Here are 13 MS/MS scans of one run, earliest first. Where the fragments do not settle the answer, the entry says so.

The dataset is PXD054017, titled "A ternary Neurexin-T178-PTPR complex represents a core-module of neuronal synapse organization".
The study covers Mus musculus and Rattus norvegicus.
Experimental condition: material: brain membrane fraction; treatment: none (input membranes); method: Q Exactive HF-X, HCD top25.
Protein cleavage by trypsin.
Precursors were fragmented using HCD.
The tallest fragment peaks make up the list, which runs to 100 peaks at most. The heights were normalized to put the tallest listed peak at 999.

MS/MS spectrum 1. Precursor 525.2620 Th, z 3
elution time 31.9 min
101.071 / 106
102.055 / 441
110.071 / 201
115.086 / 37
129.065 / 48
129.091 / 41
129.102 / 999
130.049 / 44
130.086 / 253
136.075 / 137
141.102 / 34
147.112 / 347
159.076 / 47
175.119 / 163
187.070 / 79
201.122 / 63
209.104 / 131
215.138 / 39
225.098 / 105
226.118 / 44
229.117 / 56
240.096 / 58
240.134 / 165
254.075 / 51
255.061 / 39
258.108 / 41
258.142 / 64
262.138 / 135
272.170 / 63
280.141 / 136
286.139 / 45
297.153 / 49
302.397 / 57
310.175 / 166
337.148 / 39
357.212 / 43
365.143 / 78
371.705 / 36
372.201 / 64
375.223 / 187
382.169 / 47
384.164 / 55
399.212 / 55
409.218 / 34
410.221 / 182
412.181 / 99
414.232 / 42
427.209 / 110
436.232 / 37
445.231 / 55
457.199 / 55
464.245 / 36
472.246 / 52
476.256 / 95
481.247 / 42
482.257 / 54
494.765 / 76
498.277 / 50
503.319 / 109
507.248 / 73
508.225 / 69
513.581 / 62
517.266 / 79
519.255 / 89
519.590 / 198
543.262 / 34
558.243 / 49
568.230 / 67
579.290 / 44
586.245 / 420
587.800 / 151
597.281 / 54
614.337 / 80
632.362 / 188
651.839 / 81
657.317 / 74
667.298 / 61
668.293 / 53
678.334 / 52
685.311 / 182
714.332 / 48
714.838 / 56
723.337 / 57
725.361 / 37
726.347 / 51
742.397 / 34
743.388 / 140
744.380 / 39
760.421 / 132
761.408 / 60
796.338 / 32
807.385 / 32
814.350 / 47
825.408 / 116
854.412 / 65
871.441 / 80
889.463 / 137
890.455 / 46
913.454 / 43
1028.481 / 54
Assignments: 101.07 imm. Q, 102.06 imm. E, 129.10 y1-18, 130.09 y1-17, 147.11 y1, 254.08 b2-18, 255.06 b2-17, 262.14 y2, 286.14 internal GEV, 357.21 y3-18, 371.71 y6-18(2+), 375.22 y3, 382.17 b3-18, 414.23 internal KGEV, 436.23 y7-18(2+), 445.23 y7(2+), 457.20 b4, 494.77 y8(2+), 503.32 y4, 519.26 parent-18(3+), 519.59 parent-17(3+), 558.24 a5, 568.23 b5-18, 579.29 y10-17(2+), 586.25 b5, 587.80 y10(2+), 614.34 y5-18, 632.36 y5, 651.84 y11(2+), 657.32 a6, 667.30 b6-18, 668.29 b6-17, 685.31 b6, 714.33 b12(2+), 714.84 b12(2+) M+1, 742.40 y6-18, 743.39 y6-17, 744.38 y6-17 M+1, 760.42 y6, 796.34 b7-18, 814.35 b7, 871.44 y7-18, 889.46 y7, 890.46 y7 M+1
Candidates: {"(fo)-NEKGEVEQEKLDK": 0.85}

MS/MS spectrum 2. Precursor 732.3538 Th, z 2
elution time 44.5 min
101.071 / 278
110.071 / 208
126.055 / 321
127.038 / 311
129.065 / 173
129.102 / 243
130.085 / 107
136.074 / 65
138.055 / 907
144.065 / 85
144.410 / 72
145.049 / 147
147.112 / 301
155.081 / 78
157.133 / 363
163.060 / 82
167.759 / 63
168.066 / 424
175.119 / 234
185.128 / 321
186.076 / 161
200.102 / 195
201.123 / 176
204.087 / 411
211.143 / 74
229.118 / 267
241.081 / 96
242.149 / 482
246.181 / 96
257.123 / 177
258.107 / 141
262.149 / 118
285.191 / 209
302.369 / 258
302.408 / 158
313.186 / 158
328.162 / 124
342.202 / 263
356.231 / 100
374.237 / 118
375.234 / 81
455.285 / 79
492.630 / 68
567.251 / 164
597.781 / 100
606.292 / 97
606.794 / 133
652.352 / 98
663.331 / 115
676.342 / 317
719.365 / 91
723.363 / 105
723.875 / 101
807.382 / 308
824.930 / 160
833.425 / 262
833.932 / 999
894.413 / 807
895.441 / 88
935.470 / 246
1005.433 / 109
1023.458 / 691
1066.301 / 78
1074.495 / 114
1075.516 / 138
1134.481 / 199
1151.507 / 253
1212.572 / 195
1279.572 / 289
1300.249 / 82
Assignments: 101.07 imm. Q, 129.10 y1-18, 130.09 y1-17, 147.11 y1, 157.13 a2, 185.13 b2, 200.10 internal AGA, 242.15 b3, 246.18 y2, 257.12 internal GAQ, 285.19 a4, 313.19 b4, 328.16 internal AGAQ, 356.23 y3-18, 374.24 y3, 567.25 y9-18(2+), 676.34 y5, 807.38 y6, 894.41 y7, 1023.46 y8, 1134.48 y9-17, 1151.51 y9, 1279.57 y11
Candidates: {"LAGAQESMC(pam)QQVK": 0.75}

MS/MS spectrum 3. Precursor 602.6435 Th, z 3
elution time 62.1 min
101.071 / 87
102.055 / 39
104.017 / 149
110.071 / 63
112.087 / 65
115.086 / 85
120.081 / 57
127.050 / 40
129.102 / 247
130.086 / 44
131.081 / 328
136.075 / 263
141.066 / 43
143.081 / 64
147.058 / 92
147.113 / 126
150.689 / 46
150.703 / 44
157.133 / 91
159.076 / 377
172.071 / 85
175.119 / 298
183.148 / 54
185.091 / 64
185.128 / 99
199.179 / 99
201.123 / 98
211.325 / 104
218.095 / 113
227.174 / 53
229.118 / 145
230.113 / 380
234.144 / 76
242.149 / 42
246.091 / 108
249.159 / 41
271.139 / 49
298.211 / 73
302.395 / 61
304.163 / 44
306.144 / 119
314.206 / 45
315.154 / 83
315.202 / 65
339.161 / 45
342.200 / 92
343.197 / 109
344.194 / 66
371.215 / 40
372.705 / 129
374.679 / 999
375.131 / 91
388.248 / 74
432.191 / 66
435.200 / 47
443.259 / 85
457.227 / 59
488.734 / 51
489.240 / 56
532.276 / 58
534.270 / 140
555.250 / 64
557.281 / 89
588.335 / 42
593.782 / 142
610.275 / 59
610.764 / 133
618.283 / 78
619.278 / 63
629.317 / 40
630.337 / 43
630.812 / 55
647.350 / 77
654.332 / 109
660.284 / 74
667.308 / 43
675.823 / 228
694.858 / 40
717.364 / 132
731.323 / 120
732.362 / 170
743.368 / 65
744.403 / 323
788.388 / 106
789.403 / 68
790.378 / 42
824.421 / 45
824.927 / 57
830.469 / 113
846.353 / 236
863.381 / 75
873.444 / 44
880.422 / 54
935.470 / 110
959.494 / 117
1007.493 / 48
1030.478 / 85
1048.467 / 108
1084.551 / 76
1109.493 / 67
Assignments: none
Candidates: unassigned

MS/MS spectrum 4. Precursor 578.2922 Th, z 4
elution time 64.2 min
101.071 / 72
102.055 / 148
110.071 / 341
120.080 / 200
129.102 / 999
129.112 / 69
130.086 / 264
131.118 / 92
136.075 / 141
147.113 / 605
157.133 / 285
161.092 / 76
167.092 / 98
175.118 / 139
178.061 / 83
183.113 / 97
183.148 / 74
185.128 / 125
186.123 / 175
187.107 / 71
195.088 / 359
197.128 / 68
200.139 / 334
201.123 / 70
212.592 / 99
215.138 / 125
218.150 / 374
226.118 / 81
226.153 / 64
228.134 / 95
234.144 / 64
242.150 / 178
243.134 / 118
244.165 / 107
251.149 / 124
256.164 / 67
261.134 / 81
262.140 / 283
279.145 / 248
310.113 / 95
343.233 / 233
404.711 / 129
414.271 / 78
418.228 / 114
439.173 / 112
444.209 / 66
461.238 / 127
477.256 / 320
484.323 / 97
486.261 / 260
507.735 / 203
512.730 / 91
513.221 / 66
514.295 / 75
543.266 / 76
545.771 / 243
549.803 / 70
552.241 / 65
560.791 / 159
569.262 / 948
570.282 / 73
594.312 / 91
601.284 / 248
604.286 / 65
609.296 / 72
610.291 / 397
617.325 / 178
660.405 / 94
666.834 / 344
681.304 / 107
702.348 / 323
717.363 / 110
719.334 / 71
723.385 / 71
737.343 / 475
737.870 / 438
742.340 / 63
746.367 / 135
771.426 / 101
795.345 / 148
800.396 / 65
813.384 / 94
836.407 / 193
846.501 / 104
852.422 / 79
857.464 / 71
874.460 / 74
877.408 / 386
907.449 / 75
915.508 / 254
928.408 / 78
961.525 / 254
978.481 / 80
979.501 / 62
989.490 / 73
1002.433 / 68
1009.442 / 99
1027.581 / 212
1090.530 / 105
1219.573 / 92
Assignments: 101.07 imm. Q, 102.06 imm. E, 120.08 imm. F, 129.10 y1-18, 130.09 y1-17, 147.11 y1, 167.09 y3(2+), 186.12 b2, 200.14 y2-18, 201.12 y2-17, 218.15 y2, 242.15 internal VAA, 256.16 internal AAI, 444.21 y4-17, 461.24 y4, 545.77 y10(2+), 601.28 y11-18(2+), 610.29 y11(2+), 617.33 y6, 666.83 y12(2+), 702.35 y13(2+), 719.33 b7-18, 737.34 b7, 737.87 y14(2+), 746.37 y7, 836.41 b8, 874.46 y8, 907.45 b9, 978.48 b10, 989.49 y9, 1090.53 y10, 1219.57 y11
Candidates: {"GKFTTSDVAAIETDKEGVQN(deam)AK": 0.95, "GKFTTSDVAAIETDKEGVQ(deam)NAK": 0.05}

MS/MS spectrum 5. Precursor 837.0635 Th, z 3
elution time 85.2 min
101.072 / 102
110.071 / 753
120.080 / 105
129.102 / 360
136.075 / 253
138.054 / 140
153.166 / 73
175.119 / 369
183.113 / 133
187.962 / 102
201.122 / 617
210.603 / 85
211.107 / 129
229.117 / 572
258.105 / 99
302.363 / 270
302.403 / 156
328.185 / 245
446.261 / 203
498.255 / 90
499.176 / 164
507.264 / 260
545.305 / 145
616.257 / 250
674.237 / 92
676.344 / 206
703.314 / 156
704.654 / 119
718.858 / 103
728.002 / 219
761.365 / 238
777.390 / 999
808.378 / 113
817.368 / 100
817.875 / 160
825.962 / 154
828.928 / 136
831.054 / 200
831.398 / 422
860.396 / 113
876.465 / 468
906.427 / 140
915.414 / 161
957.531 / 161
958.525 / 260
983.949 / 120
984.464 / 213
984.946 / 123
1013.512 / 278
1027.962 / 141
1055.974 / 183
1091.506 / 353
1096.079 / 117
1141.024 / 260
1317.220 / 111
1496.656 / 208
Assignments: 101.07 imm. Q, 110.07 imm. H, 136.08 imm. Y, 175.12 y1, 201.12 a2, 211.11 b2-18, 229.12 b2, 258.11 internal QE, 328.19 b3, 498.26 y8-18(2+), 507.26 y8(2+), 545.31 y4, 676.34 y5, 728.00 y19(3+), 777.39 y6, 808.38 b15-18(2+), 817.37 b15(2+), 817.88 b15(2+) M+1, 831.05 parent-18(3+), 831.40 parent-17(3+), 876.47 y7, 906.43 y15-18(2+), 915.41 y15(2+), 983.95 y16(2+), 984.46 y16(2+) M+1, 1013.51 y8, 1055.97 y18(2+), 1091.51 y19(2+), 1141.02 y20(2+), 1496.66 b14
Candidates: {"EVVAGSHELGQD(-h2o)YEHVTMLQER": 0.35, "EVVAGSHE(-h2o)LGQDYEHVTMLQER": 0.25, "EVVAGSHELGQDYE(-h2o)HVTMLQER": 0.25}

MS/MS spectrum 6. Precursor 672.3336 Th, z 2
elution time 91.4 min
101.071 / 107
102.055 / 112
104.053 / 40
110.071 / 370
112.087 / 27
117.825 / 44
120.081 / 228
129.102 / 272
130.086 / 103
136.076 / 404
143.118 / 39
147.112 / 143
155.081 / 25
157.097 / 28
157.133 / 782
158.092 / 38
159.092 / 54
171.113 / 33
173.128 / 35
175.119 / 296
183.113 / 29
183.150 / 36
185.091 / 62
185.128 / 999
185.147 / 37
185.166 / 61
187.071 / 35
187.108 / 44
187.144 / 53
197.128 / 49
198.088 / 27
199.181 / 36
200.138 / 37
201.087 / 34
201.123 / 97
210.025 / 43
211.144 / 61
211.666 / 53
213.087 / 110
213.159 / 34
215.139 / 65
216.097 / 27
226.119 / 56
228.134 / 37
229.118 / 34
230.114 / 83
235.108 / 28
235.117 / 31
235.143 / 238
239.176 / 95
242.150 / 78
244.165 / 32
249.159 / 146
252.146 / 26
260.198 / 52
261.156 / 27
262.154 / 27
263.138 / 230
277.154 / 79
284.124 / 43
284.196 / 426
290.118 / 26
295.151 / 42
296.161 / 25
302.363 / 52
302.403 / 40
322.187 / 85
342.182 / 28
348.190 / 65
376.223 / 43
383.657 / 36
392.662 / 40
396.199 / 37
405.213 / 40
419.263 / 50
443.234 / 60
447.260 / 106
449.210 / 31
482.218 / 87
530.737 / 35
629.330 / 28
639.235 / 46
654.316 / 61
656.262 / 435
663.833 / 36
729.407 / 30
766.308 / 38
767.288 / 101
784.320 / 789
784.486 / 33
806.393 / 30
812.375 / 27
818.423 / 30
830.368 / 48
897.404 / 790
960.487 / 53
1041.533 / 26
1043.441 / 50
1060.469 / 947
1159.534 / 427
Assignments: 101.07 imm. Q, 112.09 imm. R-17, 120.08 imm. F, 136.08 imm. Y, 157.13 a2, 158.09 y1-17, 175.12 y1, 185.13 b2, 185.17 internal IV-28, 213.16 internal IV, 235.14 internal VY-28, 242.15 internal LQ, 249.16 internal YL-28, 263.14 internal VY, 277.15 internal YL, 284.20 b3, 322.19 y2, 376.22 internal IVY, 392.66 y5(2+), 405.21 internal YLQ, 419.26 a4, 447.26 b4, 449.21 y6(2+), 482.22 y3, 530.74 y7(2+), 639.24 y4-17, 656.26 y4, 767.29 y5-17, 784.32 y5, 897.40 y6, 1043.44 y7-17, 1060.47 y7, 1159.53 y8
Candidates: {"AIVYLQC(pam)C(cam)FR": 0.90}

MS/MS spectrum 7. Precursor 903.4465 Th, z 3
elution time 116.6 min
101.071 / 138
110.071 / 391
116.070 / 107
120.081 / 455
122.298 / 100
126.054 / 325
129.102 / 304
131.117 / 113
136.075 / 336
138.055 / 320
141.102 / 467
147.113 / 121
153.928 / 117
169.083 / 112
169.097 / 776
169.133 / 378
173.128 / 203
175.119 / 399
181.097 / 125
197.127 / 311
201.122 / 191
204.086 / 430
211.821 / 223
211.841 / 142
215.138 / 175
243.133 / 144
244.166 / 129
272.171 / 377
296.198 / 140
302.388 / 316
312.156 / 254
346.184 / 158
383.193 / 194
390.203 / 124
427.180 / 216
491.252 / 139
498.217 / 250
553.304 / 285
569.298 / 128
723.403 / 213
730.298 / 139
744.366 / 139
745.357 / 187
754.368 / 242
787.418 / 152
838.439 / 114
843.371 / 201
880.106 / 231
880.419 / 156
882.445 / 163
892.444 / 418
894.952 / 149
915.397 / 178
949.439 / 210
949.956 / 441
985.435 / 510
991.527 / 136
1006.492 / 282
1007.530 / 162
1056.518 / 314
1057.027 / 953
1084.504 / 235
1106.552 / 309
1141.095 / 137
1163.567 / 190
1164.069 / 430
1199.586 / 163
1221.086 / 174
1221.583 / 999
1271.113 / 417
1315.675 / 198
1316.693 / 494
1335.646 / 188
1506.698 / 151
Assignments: 110.07 imm. H, 136.08 imm. Y, 141.10 a2, 169.10 b2, 175.12 y1, 312.16 internal PVD, 383.19 b4, 427.18 internal PVDD, 498.22 b5, 745.36 y13-17(2+), 843.37 y6, 949.44 y16(2+), 949.96 y16(2+) M+1, 985.44 y8, 1056.52 y18(2+), 1084.50 y9, 1163.57 y20(2+), 1164.07 y20(2+) M+1, 1221.09 y21(2+), 1221.58 y10, 1506.70 y13
Candidates: {"APVDDVTLDYLTALHVAAHC(pam)GHYR": 0.65}

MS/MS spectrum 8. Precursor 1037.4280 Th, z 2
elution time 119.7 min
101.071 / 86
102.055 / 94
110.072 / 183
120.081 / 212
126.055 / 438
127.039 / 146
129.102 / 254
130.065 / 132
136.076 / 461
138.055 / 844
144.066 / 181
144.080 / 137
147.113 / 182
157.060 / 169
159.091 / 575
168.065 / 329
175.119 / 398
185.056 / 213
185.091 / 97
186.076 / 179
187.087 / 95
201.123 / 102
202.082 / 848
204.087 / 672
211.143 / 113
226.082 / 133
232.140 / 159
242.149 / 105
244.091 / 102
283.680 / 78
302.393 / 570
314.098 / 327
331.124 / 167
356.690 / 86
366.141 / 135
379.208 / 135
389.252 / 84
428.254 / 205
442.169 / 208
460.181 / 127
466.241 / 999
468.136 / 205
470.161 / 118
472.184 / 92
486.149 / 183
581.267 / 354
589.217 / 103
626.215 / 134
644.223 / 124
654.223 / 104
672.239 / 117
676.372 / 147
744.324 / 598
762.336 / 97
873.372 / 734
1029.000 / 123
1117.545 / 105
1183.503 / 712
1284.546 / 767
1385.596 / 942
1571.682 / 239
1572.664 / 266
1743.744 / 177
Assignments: 102.06 imm. E, 120.08 imm. F, 136.08 imm. Y, 159.09 imm. W, 175.12 y1, 185.06 b2-17, 202.08 b2, 226.08 internal NE-18, 232.14 y2, 244.09 internal NE, 314.10 b3-17, 331.12 b3, 379.21 y3, 460.18 internal N(deam)GWT, 466.24 y4, 486.15 b5-17, 581.27 y5, 744.32 y6, 873.37 y7, 1183.50 y9, 1284.55 y10, 1385.60 y11, 1571.68 y12, 1572.66 y12 M+1, 1743.74 y14
Candidates: {"SNEN(deam)GWTTFYEYDSFGR": 0.40}

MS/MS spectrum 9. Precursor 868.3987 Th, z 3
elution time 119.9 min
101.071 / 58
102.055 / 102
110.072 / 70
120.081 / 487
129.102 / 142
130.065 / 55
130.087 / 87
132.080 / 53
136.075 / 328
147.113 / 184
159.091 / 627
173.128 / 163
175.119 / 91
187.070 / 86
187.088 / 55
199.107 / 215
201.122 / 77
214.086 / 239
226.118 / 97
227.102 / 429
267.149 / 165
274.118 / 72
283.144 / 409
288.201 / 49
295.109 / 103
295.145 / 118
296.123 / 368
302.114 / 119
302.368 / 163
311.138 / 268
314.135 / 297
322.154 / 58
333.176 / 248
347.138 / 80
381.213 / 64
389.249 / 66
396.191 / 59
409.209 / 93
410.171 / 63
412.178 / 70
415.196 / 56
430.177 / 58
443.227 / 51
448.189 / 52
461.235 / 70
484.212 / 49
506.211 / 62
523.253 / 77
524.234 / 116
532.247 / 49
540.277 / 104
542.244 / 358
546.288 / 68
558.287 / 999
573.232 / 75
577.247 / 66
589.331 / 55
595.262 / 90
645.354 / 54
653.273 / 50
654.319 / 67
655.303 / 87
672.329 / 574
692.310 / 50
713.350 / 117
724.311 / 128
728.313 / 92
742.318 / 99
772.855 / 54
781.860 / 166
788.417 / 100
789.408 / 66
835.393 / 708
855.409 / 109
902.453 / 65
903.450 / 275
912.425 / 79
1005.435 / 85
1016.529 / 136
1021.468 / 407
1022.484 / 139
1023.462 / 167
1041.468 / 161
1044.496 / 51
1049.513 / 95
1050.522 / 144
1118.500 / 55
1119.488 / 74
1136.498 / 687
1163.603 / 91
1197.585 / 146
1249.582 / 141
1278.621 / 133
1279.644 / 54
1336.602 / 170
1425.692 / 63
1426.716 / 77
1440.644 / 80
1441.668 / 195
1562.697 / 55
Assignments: 101.07 imm. Q, 102.06 imm. E, 120.08 imm. F, 129.10 y1-18, 130.07 y2-17(2+), 130.09 y1-17, 136.08 imm. Y, 147.11 y1, 159.09 imm. W, 173.13 internal SI-28, 187.07 internal GE, 199.11 internal EP-28, 201.12 internal SI, 226.12 internal PQ, 227.10 internal EP, 267.15 a2, 274.12 internal DW-28, 283.14 internal PQG, 295.15 b2, 296.12 internal PES-18, 302.11 internal DW, 314.14 internal PES, 333.18 y3, 347.14 internal C(pam)TA, 396.19 b3, 412.18 internal PQGE, 415.20 internal IDW, 443.23 y4-18, 448.19 internal TC(pam)TA, 461.24 y4, 540.28 y5-18, 542.24 internal PESID, 558.29 y5, 653.27 b5-18, 654.32 y6-18, 655.30 y6-17, 672.33 y6, 724.31 b6-18, 728.31 internal PESIDW, 742.32 b6, 772.86 y13-18(2+), 781.86 y13(2+), 835.39 y7, 855.41 b7, 912.43 b8, 1021.47 y8, 1022.48 y8 M+1, 1023.46 b9-18, 1041.47 b9, 1136.50 y9, 1249.58 y10, 1336.60 y11, 1562.70 y13
Candidates: {"FFTC(pam)TAIGEPESIDWYNPQGEK": 0.75}

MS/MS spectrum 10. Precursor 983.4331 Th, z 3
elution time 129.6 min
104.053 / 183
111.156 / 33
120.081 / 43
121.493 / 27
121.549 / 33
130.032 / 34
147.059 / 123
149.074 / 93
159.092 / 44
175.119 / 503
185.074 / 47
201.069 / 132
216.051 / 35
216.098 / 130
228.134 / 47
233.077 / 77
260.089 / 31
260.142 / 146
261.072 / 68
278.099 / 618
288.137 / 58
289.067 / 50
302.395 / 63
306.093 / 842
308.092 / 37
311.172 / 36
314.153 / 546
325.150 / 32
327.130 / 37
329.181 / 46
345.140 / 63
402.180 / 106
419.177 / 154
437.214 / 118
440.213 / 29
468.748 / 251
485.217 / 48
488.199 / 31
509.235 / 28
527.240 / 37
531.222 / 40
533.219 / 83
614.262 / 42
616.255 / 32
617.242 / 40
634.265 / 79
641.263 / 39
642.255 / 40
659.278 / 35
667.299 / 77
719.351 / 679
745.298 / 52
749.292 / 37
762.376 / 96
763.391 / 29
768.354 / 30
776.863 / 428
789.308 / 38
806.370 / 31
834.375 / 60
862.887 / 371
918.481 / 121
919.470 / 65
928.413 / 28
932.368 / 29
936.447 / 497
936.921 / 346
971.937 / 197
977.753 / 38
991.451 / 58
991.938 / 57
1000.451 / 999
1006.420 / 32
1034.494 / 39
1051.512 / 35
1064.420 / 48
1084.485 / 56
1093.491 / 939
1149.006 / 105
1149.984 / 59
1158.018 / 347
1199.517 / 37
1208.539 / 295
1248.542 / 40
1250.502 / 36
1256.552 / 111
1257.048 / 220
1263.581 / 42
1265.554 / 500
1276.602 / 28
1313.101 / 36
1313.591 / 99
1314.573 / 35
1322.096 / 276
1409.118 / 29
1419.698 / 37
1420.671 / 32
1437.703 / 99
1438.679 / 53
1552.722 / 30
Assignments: 104.05 imm. M, 120.08 imm. F, 159.09 imm. W, 175.12 y1, 216.10 internal NT, 228.13 internal IN, 260.09 internal DGS, 260.14 internal C(pam)I-28, 278.10 a2, 288.14 internal C(pam)I, 306.09 b2, 311.17 internal INT-18, 325.15 y5-18(2+), 327.13 internal NTE-18, 329.18 internal INT, 345.14 internal NTE, 402.18 internal C(pam)IN, 419.18 b3, 437.21 y3, 468.75 y7(2+), 531.22 internal NTEW, 533.22 b4, 616.26 b5-18, 617.24 b5-17, 634.27 b5, 667.30 y5, 719.35 y12(2+), 745.30 b6-18, 768.35 y13-17(2+), 776.86 y13(2+), 806.37 y6-17, 834.38 y14(2+), 862.89 y15(2+), 918.48 y7-18, 919.47 y7-17, 932.37 b7-17, 971.94 y17(2+), 977.75 parent-17(3+), 991.45 y18-18(2+), 991.94 y18-17(2+), 1000.45 y18(2+), 1006.42 b8, 1034.49 y8-17, 1051.51 y8, 1084.49 y19-18(2+), 1093.49 y19(2+), 1149.01 y20-18(2+), 1158.02 y20(2+), 1199.52 y21-18(2+), 1208.54 y21(2+), 1256.55 b22(2+), 1257.05 y22-17(2+), 1265.55 y22(2+), 1276.60 y10-17, 1313.10 y23-18(2+), 1313.59 y23-17(2+), 1322.10 y23(2+), 1409.12 y24(2+), 1419.70 y12-18, 1420.67 y12-17, 1437.70 y12, 1552.72 y13
Candidates: {"MC(pam)INTEWGAFGDDGSLEDIRTEFDR": 0.90}

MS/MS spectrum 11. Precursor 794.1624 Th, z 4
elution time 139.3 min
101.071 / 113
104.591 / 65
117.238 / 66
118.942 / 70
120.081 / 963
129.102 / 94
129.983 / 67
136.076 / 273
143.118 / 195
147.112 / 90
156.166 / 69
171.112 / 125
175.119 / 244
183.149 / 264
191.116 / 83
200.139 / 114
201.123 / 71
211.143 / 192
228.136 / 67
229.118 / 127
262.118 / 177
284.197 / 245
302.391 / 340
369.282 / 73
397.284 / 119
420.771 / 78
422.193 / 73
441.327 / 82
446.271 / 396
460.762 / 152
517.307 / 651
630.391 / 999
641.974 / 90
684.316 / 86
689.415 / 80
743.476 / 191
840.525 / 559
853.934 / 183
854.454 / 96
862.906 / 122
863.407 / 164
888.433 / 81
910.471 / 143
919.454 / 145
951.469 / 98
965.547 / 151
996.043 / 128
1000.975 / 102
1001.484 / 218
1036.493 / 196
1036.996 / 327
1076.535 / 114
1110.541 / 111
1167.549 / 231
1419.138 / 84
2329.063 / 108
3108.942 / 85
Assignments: 101.07 imm. Q, 120.08 imm. F, 136.08 imm. Y, 143.12 a2, 171.11 b2, 175.12 y1, 183.15 internal PL-28, 211.14 internal PL, 262.12 internal FN, 284.20 b3, 369.28 a4, 397.28 b4, 420.77 y8(2+), 446.27 y4, 517.31 y5, 630.39 y6, 743.48 y7, 840.53 y8, 862.91 b15(2+), 863.41 b15(2+) M+1, 919.45 b16(2+), 1000.98 b17(2+), 1001.48 b17(2+) M+1, 1036.49 b18(2+), 1037.00 b18(2+) M+1
Candidates: {"GILLQANSDKDMHDWLYAFNPLLAGTIR at M+1": 0.85}

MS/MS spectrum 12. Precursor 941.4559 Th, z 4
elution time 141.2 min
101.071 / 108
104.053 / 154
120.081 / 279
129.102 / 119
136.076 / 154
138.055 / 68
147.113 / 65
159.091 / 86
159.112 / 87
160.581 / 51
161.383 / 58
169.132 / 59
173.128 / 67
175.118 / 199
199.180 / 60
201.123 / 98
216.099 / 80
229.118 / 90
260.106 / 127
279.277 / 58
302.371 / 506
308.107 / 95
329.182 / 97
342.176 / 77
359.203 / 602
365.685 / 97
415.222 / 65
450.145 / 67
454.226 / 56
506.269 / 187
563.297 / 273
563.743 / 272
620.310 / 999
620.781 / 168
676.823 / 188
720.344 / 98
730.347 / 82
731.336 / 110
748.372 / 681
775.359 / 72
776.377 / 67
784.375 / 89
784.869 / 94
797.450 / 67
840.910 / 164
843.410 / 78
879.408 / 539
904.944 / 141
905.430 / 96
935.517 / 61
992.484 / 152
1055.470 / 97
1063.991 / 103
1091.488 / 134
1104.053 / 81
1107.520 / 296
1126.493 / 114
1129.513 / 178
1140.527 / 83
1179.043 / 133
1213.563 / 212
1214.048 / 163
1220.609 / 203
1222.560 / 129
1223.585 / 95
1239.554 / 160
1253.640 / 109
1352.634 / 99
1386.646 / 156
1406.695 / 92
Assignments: 101.07 imm. Q, 104.05 imm. M, 120.08 imm. F, 173.13 internal LS-28, 175.12 y1, 201.12 internal LS, 216.10 internal SQ, 229.12 internal LD, 260.11 internal MQ, 329.18 internal LSQ, 342.18 y3-17, 359.20 y3, 365.69 y7-18(2+), 415.22 internal SVLD, 450.15 internal C(pam)SGM, 506.27 y4, 563.30 y5, 563.74 b10(2+), 620.31 y6, 676.82 b12(2+), 720.34 b13(2+), 730.35 y7-18, 731.34 y7-17, 748.37 y7, 775.36 b14-18(2+), 784.38 b14(2+), 784.87 b14(2+) M+1, 840.91 b15(2+), 879.41 y8, 904.94 b16(2+), 905.43 b16(2+) M+1, 992.48 y9, 1055.47 b19-17(2+), 1063.99 b19(2+), 1107.52 y10, 1126.49 b10, 1129.51 b20(2+), 1179.04 b21(2+), 1213.56 b22-18(2+), 1214.05 b22-17(2+), 1220.61 y11, 1222.56 b22(2+), 1239.55 b11, 1253.64 y23-18(2+), 1352.63 b12, 1406.70 y13
Candidates: {"MTSHHFEGAQILSQLQC(pam)SGMVSVLDLMQGGFPSR": 0.70}

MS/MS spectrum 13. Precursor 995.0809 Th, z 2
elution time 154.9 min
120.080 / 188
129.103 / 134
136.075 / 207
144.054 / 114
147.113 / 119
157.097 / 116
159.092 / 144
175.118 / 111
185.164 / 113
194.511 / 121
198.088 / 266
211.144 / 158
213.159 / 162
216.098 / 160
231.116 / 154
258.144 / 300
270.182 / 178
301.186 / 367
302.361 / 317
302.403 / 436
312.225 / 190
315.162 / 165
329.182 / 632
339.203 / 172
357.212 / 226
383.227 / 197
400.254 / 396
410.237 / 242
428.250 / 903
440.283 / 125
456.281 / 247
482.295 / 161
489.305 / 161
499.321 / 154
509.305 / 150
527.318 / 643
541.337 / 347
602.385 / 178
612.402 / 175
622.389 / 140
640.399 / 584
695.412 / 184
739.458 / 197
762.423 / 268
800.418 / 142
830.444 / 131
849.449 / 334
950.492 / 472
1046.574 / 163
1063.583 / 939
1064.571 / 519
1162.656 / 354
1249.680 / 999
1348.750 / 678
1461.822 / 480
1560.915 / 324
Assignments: 129.10 y1-18, 147.11 y1, 185.16 internal LV-28, 198.09 b3-18, 213.16 internal LV, 216.10 b3, 258.14 internal SGL, 270.18 internal GLV, 301.19 a4, 312.23 internal LVV, 329.18 b4, 357.21 internal SGLV, 400.25 a5, 410.24 b5-18, 428.25 b5, 456.28 internal LQTL, 489.31 y4, 499.32 a6, 509.31 b6-18, 527.32 b6, 602.39 y5, 612.40 a7, 622.39 b7-18, 640.40 b7, 762.42 y6, 849.45 y7, 950.49 y8, 1063.58 y9, 1064.57 y9 M+1, 1162.66 y10, 1249.68 y11, 1348.75 y12, 1461.82 y13, 1560.92 y14
Candidates: {"ASGLVVLVSVITSC(cam)LQTLK at M+1": 0.99}